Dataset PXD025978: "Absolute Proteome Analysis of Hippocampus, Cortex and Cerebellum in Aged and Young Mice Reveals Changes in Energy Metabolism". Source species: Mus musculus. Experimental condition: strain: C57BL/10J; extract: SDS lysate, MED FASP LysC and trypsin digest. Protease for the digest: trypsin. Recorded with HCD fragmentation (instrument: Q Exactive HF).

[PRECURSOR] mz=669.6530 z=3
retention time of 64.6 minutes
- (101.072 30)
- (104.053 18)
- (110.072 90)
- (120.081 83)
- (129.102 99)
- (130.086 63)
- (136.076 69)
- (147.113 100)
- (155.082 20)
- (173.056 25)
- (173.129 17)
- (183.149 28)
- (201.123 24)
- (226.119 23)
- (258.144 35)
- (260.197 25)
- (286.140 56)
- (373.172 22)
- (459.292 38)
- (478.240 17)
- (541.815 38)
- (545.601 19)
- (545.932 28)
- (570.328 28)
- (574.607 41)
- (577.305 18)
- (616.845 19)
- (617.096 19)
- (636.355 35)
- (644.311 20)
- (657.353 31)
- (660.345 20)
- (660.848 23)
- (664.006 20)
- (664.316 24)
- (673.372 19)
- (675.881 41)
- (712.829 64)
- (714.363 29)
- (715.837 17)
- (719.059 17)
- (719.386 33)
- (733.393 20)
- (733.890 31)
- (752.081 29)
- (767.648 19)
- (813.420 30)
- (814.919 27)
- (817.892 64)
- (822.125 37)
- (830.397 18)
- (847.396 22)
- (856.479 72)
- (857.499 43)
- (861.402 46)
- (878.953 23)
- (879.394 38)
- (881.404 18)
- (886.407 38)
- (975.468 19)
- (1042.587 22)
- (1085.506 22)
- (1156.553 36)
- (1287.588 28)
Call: N[+0.9840]GLSPLHMAAQGDHVECVK
Estimated probability: 0.95
Modifications: deamidation on N1
Matched intensity: 45%
Bond coverage: 13 of 18
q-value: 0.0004
Source protein: Ankyrin-2 (Ank2, Q8C8R3)
Protein positions: 331-349
Taxon: Mus musculus
Neutral mass: 2005.937 Da
Residues the ladder does not order: N1-G2, P5-L6, A10-Q11, G12-D13, E16-C17
Assignments:
mz,ion
147.113,y1
478.240,y4
577.305,y5
714.363,y6
886.407,y8
1085.506,y10
1156.553,y11
1287.588,y12
712.829,y13 2+
817.892,y15 2+
861.402,y16 2+
574.607,y16 3+
173.056,b2
286.140,b3
373.172,b4
715.837,b14 2+
881.404,b17 2+
129.102,y1-H2O
130.086,y1-NH3
975.468,b10-H2O
258.144,a3
101.072,immonium Q
104.053,immonium M
110.072,immonium H